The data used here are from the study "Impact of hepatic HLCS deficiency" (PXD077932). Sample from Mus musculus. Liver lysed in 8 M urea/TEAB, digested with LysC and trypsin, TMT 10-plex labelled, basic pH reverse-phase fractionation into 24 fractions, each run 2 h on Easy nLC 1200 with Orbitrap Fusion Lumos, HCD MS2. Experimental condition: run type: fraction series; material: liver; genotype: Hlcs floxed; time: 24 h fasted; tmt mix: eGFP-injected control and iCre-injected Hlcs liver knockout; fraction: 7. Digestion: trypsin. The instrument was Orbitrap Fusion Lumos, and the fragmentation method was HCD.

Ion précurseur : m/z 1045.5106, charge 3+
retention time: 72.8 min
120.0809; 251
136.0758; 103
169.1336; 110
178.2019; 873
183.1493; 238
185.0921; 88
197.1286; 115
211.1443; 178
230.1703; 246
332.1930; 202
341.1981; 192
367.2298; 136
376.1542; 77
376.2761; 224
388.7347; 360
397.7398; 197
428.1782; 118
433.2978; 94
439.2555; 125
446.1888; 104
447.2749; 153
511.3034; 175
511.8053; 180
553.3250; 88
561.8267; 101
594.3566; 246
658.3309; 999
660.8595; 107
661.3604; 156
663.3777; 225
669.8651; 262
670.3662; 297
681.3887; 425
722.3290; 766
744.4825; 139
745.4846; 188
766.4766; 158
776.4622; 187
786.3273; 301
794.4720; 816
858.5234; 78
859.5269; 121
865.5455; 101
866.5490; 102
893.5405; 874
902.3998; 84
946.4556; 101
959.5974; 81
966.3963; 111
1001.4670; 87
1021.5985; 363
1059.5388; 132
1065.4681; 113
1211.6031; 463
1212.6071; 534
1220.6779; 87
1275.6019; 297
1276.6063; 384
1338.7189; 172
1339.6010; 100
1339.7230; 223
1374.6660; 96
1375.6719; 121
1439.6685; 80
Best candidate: (+229.16)-HGGLSLVQTTDFFYPLVEDPYM(+15.99)M(+15.99)GR
Confidence: 90%
Modified residues: a TMT 6/10/11-plex tag on the N-terminus, oxidation on M22 and oxidation on M23; Chemical formula: C139[13C]4H213N32[15N]O42S2; Calculated monoisotopic mass: 3133.5092 Da; Cleavages seen: 10 of 24; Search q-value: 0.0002; Species: Mus musculus; Order not shown by the fragments: G2-L4, T10-D11, F12-Y14, P15-D19, P20-R25
Ion assignments:
120.0809; 251 "imm. F"
136.0758; 103 "imm. Y"
169.1336; 110 "?"
178.2019; 873 "?"
183.1493; 238 "internal PL-CO"
185.0921; 88 "?"
197.1286; 115 "?"
211.1443; 178 "internal PL"
230.1703; 246 "intact tag"
332.1930; 202 "b5-H2O 2+"
341.1981; 192 "b5 2+"
367.2298; 136 "b1"
376.1542; 77 "?"
376.2761; 224 "?"
388.7347; 360 "b6-H2O 2+"
397.7398; 197 "b6 2+"
428.1782; 118 "?"
433.2978; 94 "?"
439.2555; 125 "internal PLVE"
446.1888; 104 "internal QTTD"
447.2749; 153 "b7 2+"
511.3034; 175 "b8 2+"
511.8053; 180 "b8 2+ isotope"
553.3250; 88 "?"
561.8267; 101 "b9 2+"
594.3566; 246 "b4"
658.3309; 999 "?"
660.8595; 107 "b11-H2O 2+"
661.3604; 156 "b11-H2O 2+ isotope"
663.3777; 225 "b5-H2O"
669.8651; 262 "b11 2+"
670.3662; 297 "b11 2+ isotope"
681.3887; 425 "b5"
722.3290; 766 "y6-CH4SO"
744.4825; 139 "?"
745.4846; 188 "?"
766.4766; 158 "a6"
776.4622; 187 "b6-H2O"
786.3273; 301 "y6"
794.4720; 816 "b6"
858.5234; 78 "?"
859.5269; 121 "?"
865.5455; 101 "a7"
866.5490; 102 "a7 isotope"
893.5405; 874 "b7"
902.3998; 84 "?"
946.4556; 101 "?"
959.5974; 81 "?"
966.3963; 111 "y8-CH4SO"
1001.4670; 87 "?"
1021.5985; 363 "b8"
1059.5388; 132 "?"
1065.4681; 113 "y9-CH4SO"
1211.6031; 463 "?"
1212.6071; 534 "?"
1220.6779; 87 "?"
1275.6019; 297 "y11-CH4SO"
1276.6063; 384 "y11-CH4SO isotope"
1338.7189; 172 "b11"
1339.6010; 100 "y11"
1339.7230; 223 "b11 isotope"
1374.6660; 96 "?"
1375.6719; 121 "?"
1439.6685; 80 "?"